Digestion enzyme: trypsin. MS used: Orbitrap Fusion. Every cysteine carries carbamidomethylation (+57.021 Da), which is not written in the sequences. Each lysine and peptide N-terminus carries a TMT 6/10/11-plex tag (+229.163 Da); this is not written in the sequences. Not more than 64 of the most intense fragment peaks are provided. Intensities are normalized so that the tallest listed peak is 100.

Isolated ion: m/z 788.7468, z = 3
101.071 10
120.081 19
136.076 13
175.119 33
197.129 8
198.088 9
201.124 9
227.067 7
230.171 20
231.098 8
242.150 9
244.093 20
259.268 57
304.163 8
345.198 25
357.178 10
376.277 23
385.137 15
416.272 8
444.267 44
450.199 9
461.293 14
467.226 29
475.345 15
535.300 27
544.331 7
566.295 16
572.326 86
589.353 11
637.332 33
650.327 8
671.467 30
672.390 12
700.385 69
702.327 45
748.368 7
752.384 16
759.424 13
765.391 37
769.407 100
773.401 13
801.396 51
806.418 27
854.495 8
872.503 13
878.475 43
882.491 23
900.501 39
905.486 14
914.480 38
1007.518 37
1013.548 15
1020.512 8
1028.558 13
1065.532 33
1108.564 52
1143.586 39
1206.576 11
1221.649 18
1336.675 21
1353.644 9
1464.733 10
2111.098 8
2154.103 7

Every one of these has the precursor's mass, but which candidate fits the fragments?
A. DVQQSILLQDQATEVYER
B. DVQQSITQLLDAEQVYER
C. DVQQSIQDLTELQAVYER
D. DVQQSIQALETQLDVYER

Answer: C

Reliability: 99%
Interpreted peaks: y1 175.119 | y2 304.163 | y3 467.226 | y4 566.295 | y5 637.332 | y6 765.391 | y7 878.475 | y8 1007.518 | y9 1108.564 | y10 1221.649 | y11 1336.675 | y12 1464.733 | b1 345.198 | b2 444.267 | b3 572.326 | b4 700.385 | b6 900.501 | b7 1028.558 | b8 1143.586 | y3-NH3 450.199 | y6-NH3 748.368 | b5-H2O 769.407 | b6-H2O 882.491 | a2 416.272 | a3 544.331 | a4 672.390 | a6 872.503 | internal SI 201.124 | internal TE 231.098 | internal IQ 242.150 | internal QD 244.093 | internal IQD 357.178 | Imm-Q 101.071 | Imm-Y 136.076 | intact tag 230.171